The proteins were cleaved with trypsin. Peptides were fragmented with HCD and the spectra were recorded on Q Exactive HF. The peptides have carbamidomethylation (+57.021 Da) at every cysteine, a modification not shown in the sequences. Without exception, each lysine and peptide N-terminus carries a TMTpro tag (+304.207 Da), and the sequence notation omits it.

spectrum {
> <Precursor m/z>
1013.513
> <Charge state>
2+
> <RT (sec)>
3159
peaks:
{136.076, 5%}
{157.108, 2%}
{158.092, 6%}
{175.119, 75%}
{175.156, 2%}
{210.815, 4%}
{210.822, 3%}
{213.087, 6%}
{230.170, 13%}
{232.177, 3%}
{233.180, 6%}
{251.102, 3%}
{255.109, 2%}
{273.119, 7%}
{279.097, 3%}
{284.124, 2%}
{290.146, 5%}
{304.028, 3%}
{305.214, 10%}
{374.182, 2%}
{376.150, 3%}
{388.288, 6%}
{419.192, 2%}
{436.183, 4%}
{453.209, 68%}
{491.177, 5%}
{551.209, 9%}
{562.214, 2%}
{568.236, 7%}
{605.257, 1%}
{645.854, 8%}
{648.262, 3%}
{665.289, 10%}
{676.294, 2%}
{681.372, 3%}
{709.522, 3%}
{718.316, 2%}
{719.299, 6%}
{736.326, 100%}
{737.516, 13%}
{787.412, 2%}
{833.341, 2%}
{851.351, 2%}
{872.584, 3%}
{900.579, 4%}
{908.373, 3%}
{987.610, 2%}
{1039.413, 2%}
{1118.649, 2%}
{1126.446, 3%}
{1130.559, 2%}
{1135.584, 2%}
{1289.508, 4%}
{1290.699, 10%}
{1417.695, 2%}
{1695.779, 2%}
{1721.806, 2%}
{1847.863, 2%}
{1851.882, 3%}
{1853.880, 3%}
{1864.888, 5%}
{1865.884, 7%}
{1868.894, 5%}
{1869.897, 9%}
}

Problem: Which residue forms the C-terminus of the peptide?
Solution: The residue is arginine (R).

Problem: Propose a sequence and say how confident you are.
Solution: KYSMGDAPDYDR (confident, 99%)

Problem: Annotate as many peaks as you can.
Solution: 175.119: y1, 290.146: y2, 453.209: y3, 568.236: y4, 665.289: y5, 736.326: y6, 851.351: y7, 908.373: y8, 1039.413: y9, 1126.446: y10, 1289.508: y11, 737.516: b1, 900.579: b2, 987.610: b3, 1118.649: b4, 1290.699: b6, 645.854: b6²⁺, 681.372: b7²⁺, 787.412: b9²⁺, 157.108: y1-H2O, 158.092: y1-NH3, 273.119: y2-NH3, 436.183: y3-NH3, 551.209: y4-NH3, 648.262: y5-NH3, 718.316: y6-H2O, 719.299: y6-NH3, 833.341: y7-H2O, 709.522: a1, 872.584: a2, 213.087: int(PD), 251.102: int(YS), 279.097: int(DY), 284.124: int(DAP), 376.150: int(PDY), 491.177: int(PDYD), 136.076: immonium Y, 305.214: tag ion

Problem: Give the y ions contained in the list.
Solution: y1, y2, y3, y4, y5, y6, y7, y8, y9, y10 and y11.